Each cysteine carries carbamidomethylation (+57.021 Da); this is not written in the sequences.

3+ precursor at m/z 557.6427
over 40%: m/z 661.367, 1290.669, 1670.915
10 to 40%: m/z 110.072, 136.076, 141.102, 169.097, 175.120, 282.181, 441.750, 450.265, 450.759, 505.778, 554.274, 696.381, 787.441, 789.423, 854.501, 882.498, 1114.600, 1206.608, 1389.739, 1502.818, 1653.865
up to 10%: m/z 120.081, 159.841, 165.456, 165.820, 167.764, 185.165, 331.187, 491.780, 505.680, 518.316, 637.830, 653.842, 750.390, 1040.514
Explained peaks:
175.120  y1
661.367  y5
331.187  y5^2+
789.423  y6
1040.514  y8
1290.669  y10
1389.739  y11
1502.818  y12
787.441  y13^2+
169.097  b2
282.181  b3
518.316  b5
882.498  b8
441.750  b8^2+
505.778  b9^2+
141.102  a2
854.501  a8
1670.915  precursor
110.072  imm(H)
120.081  imm(F)
Proposed peptides:
- PAIVHINHQPFLER, 99%
Mass error: +0.6 ppm; Precursor neutral mass: 1669.906 Da; Specificity: one end was not made by the enzyme; Residues the ladder does not order: N7-H8, P10-E13

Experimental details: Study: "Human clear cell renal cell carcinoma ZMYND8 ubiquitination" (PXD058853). The sample under study is from Homo sapiens. The study asks how the ubiquitin ligase adaptor SPOP modifies ZMYND8 in clear cell renal cell carcinoma and drives mTOR inhibitor resistance. For this dataset, tagged ZMYND8 was co-expressed with ubiquitin and SPOP in 293T cells and immunopurified (anti-HA or anti-Flag) to map ubiquitination sites. Experimental condition: strain: HEK293T; material: cell lysate immunoprecipitate; genotype: overexpression of tagged ZMYND8, ubiquitin and SPOP. Protein digestion was performed with trypsin. The measurements were made on LTQ Orbitrap Elite. Processing: isotope clusters collapsed and converted to charge 1; other peaks left as measured.